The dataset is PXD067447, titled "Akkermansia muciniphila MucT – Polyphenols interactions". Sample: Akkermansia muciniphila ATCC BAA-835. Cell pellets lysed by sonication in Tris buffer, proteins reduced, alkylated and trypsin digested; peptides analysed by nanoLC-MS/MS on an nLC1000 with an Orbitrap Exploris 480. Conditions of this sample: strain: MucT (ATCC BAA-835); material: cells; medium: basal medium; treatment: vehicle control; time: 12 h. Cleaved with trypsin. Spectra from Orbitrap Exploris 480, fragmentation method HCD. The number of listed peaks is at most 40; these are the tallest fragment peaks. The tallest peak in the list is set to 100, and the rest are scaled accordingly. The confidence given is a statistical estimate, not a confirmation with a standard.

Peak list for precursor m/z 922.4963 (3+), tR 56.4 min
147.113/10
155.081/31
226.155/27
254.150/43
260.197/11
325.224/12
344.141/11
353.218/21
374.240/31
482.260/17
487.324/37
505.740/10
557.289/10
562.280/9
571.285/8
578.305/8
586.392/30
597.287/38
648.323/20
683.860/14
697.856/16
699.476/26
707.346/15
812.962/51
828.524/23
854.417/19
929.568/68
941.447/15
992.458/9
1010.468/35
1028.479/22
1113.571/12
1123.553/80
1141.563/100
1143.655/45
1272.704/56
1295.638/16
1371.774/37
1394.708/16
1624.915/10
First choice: IAGAQHEFSSLPGVVEDVTEIVLNLK (confidence 0.99)
Modifications: none; Elemental formula: C124H201N31O40; Calculated mass: 2764.4647 Da; Precursor error: +0.9 ppm; Bond coverage: 18 of 25; Organism: Akkermansia muciniphila; Measured neutral mass: 2764.467 Da
Peak labels:
mz,ion
147.113,y1
260.197,y2
374.240,y3
487.324,y4
586.392,y5
699.476,y6
828.524,y7
929.568,y8
1143.655,y10
1272.704,y11
1371.774,y12
1624.915,y15
812.962,y15++
578.305,b6
707.346,b7
854.417,b8
941.447,b9
1028.479,b10
1141.563,b11
571.285,b11++
1295.638,b13
648.323,b13++
1394.708,b14
697.856,b14++
1010.468,b10-H2O
505.740,b10-H2O++
1123.553,b11-H2O
562.280,b11-H2O++
1113.571,a11
155.081,int. PG
254.150,int. PGV
353.218,int. PGVV
482.260,int. PGVVE
597.287,int. PGVVED